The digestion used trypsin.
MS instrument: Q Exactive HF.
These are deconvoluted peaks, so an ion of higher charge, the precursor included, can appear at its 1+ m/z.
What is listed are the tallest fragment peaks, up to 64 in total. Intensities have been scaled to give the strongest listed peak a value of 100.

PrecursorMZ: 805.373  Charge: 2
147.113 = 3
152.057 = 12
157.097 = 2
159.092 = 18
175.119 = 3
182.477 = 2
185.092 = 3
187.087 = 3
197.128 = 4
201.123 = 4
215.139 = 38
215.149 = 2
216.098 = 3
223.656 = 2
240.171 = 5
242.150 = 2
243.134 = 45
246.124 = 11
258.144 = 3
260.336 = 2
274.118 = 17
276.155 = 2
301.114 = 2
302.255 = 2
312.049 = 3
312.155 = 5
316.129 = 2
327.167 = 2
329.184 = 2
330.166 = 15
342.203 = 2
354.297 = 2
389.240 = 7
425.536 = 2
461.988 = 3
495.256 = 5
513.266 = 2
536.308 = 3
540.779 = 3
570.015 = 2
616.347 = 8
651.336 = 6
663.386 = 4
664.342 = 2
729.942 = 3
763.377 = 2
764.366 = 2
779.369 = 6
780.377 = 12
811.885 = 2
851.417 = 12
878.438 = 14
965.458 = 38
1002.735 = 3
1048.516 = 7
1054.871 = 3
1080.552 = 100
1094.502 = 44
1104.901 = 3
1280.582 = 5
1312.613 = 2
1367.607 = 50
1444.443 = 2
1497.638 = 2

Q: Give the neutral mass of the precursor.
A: The neutral mass is 1608.731 Da, from (m/z − 1.00728) × 2.

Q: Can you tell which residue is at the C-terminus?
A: Residue: lysine (K).

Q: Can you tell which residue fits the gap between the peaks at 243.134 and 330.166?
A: With a residue mass of 87.032, serine (S) matches the gap of 87.032.

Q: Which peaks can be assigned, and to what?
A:
| m/z | ion |
|---|---|
| 147.113 | y1 |
| 159.092 | immonium W |
| 215.139 | a2 |
| 243.134 | b2 |
| 246.124 | int(SW-CO) |
| 258.144 | y2-H2O |
| 274.118 | int(SW) |
| 276.155 | y2 |
| 312.155 | b3-H2O |
| 316.129 | int(WE) |
| 330.166 | b3 |
| 389.240 | y3 |
| 536.308 | y4 |
| 651.336 | y5 |
| 780.377 | y6 |
| 851.417 | y7 |
| 965.458 | y8 |
| 1094.502 | y9 |
| 1280.582 | y10 |
| 1367.607 | y11 |

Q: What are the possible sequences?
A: IESWENAEDFLEK, probability 99%

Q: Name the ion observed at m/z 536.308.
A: The identity of the m/z 536.308 peak is y4: the last 4 residues (FLEK), charge 1+.

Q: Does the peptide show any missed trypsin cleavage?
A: Zero missed sites.